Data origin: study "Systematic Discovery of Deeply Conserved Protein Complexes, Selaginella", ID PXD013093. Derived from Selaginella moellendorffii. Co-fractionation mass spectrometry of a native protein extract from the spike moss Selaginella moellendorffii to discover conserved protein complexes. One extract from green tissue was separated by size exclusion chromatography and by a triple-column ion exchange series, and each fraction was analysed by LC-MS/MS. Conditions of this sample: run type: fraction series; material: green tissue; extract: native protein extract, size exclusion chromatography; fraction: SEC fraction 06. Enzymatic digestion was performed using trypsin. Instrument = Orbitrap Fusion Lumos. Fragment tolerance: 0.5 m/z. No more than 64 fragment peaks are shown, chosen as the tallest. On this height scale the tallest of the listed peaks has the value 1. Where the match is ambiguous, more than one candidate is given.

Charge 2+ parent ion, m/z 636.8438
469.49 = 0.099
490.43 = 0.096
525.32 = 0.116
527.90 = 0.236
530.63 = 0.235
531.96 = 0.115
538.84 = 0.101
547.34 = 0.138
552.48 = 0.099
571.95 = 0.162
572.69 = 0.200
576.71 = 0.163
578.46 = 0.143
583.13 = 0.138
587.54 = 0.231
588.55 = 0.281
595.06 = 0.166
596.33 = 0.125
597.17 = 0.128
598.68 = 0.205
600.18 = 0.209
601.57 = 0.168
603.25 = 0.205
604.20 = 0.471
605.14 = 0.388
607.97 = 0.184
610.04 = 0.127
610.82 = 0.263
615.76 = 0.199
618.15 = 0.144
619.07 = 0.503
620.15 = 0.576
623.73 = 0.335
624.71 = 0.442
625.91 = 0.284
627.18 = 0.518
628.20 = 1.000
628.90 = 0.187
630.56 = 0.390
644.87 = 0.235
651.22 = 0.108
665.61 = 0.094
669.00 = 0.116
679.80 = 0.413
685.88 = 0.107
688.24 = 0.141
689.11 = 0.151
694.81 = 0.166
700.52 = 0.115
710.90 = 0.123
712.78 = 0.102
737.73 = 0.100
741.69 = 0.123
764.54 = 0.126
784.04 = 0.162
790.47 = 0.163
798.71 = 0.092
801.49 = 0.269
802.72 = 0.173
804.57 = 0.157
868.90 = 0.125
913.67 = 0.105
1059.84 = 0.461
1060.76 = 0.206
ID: NVEETKNPTIK (90%)
Modified residues: none
Chemical formula: C54H93N15O20
Mass error: +0.7 ppm
Matched intensity: 16%
Cleavages seen: 4 of 10
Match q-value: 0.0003
From protein: Alpha/beta hydrolase fold-3 domain-containing protein (SELMODRAFT_14604, D8S362)
Position in protein: 162-172
Taxon: Selaginella moellendorffii
Peak labels:
469.49 = 0.099 none
490.43 = 0.096 none
525.32 = 0.116 none
527.90 = 0.236 none
530.63 = 0.235 none
531.96 = 0.115 none
538.84 = 0.101 none
547.34 = 0.138 none
552.48 = 0.099 none
571.95 = 0.162 none
572.69 = 0.200 y5
576.71 = 0.163 none
578.46 = 0.143 none
583.13 = 0.138 none
587.54 = 0.231 none
588.55 = 0.281 none
595.06 = 0.166 none
596.33 = 0.125 none
597.17 = 0.128 none
598.68 = 0.205 none
600.18 = 0.209 none
601.57 = 0.168 none
603.25 = 0.205 none
604.20 = 0.471 none
605.14 = 0.388 none
607.97 = 0.184 none
610.04 = 0.127 none
610.82 = 0.263 none
615.76 = 0.199 none
618.15 = 0.144 none
619.07 = 0.503 none
620.15 = 0.576 none
623.73 = 0.335 none
624.71 = 0.442 none
625.91 = 0.284 none
627.18 = 0.518 none
628.20 = 1.000 precursor-H2O^2+
628.90 = 0.187 none
630.56 = 0.390 none
644.87 = 0.235 none
651.22 = 0.108 none
665.61 = 0.094 none
669.00 = 0.116 none
679.80 = 0.413 none
685.88 = 0.107 none
688.24 = 0.141 none
689.11 = 0.151 none
694.81 = 0.166 none
700.52 = 0.115 y6
710.90 = 0.123 none
712.78 = 0.102 none
737.73 = 0.100 none
741.69 = 0.123 none
764.54 = 0.126 none
784.04 = 0.162 none
790.47 = 0.163 none
798.71 = 0.092 none
801.49 = 0.269 y7
802.72 = 0.173 none
804.57 = 0.157 none
868.90 = 0.125 none
913.67 = 0.105 none
1059.84 = 0.461 y9
1060.76 = 0.206 y9 iso1